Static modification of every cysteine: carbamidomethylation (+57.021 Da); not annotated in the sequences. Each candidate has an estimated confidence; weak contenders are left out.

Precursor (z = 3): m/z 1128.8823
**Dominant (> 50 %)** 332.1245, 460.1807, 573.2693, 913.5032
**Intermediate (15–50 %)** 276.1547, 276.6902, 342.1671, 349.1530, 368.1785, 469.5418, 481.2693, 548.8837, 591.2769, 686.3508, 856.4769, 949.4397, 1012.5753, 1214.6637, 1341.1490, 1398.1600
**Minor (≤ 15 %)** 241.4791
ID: IEGCIIGFDEYMNLVLDDAEEIHSKTKSR at M+2 (prob. 35%); alternatively IEGCIIGFDEYMN[Deamidated]LVLDDAEEIHSKTKSR at M+1 (prob. 25%)
Measured neutral mass: 3383.625 Da (M+2 peak)
Fragment assignments for the leading candidate: y10 = 1214.6637, b4 = 460.1807, b5 +I = 573.2693, b6 +I = 686.3508

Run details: The sample analysed here came from Mus musculus. Recorded for this sample: material: brain tryptic digest; dose: 100 ng peptide injected. Protease: trypsin. Instrument used: Q Exactive. Fragmentation used: HCD.